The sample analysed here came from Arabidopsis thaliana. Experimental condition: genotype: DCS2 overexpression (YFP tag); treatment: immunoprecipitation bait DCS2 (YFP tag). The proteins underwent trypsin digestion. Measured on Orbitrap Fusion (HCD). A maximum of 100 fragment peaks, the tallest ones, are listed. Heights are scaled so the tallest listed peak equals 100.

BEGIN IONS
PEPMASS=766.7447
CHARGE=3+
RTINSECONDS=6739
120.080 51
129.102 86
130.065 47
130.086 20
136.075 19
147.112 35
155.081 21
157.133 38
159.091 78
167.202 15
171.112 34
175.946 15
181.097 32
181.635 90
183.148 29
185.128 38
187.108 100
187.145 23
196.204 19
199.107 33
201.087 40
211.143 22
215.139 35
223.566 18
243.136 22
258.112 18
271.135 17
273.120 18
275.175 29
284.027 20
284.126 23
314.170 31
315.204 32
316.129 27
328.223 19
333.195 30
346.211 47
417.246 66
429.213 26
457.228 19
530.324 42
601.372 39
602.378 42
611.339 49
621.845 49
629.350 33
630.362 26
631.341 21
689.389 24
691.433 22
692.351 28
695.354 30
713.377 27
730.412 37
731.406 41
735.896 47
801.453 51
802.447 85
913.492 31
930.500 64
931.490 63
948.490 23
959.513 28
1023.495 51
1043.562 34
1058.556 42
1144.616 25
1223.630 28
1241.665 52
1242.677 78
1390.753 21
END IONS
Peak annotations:
147.11: y1 +K
275.18: y2 +Q
346.21: y3 +A
417.25: y4 +A
530.32: y5 +L
601.37: y6 +A
730.41: y7 +E
801.45: y8 +A
930.50: y9 +E
1043.56: y10 +L
1144.62: y11 +T
1241.67: y12 +P
185.13: b2 +LA
314.17: b3 +E
629.35: b6 +TTL
129.10: y1-H2O
130.09: y1-NH3
713.38: y7-NH3
457.23: y9-NH3++
611.34: b6-H2O
157.13: a2
328.22: int TLL
429.21: int LWE
159.09: W immonium
1242.68: y12 M+1
Putative peptide: LAETTLLWEPTLEAEALAAQK
Confidence: very high
Could also be: none
Elemental formula: C104H168N24O34
Matched intensity: 41%
Bond coverage: 15 of 20
Measured neutral mass: 2297.212 Da